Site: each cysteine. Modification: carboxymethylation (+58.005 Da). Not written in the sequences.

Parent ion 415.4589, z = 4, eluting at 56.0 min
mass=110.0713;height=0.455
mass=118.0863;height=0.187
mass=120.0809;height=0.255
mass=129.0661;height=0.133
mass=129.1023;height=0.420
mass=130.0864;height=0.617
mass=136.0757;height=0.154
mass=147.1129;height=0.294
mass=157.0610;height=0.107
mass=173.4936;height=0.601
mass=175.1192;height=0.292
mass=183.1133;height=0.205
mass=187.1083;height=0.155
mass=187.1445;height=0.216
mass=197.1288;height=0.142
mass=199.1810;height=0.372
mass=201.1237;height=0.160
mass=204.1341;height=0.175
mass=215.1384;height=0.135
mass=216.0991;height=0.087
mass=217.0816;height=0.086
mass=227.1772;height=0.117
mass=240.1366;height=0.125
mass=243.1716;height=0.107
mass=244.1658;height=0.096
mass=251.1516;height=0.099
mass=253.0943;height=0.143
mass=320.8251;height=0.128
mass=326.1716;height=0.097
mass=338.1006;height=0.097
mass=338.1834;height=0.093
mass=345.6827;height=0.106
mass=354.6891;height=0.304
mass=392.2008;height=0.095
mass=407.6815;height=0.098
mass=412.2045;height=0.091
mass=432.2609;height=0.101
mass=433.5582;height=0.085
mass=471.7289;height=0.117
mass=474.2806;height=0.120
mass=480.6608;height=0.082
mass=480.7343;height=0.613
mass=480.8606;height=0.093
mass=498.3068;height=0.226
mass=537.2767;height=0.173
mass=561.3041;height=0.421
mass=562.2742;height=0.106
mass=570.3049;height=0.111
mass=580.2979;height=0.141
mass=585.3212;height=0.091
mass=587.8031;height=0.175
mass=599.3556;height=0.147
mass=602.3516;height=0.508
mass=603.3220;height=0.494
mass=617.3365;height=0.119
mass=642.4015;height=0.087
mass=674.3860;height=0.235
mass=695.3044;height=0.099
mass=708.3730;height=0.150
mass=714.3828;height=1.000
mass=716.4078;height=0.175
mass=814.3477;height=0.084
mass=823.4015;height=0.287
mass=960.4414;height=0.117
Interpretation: NEQLTLHDERFEK [very strong, 99%]
Chemical formula: C71H111N21O25; Calculated mass: 1657.8060 Da; Backbone bonds with an ion: 6 of 12; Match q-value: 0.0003; Taxon: Homo sapiens; Neutral mass: 1657.806 Da; Order not shown by the fragments: N1-L4, E9-E12
Annotated peaks: 110.07 -> imm(H), 120.08 -> imm(F), 129.10 -> y1-H2O, 130.09 -> y1-NH3, 147.11 -> y1, 216.10 -> a2, 320.83 -> y7³⁺, 345.68 -> y5-H2O²⁺, 354.69 -> y5²⁺, 392.20 -> y9³⁺, 412.20 -> y6²⁺, 471.73 -> y7-H2O²⁺, 480.73 -> y7²⁺, 537.28 -> y8²⁺, 587.80 -> y9²⁺, 708.37 -> y5, 823.40 -> y6

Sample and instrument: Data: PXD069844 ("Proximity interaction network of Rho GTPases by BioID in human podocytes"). The sample is from Homo sapiens. Sample details: material: immortalized podocytes, streptavidin pulldown; treatment: BioID bait Cdc42; genotype: wild type. Proteolysis: trypsin. Instrument | Orbitrap Fusion.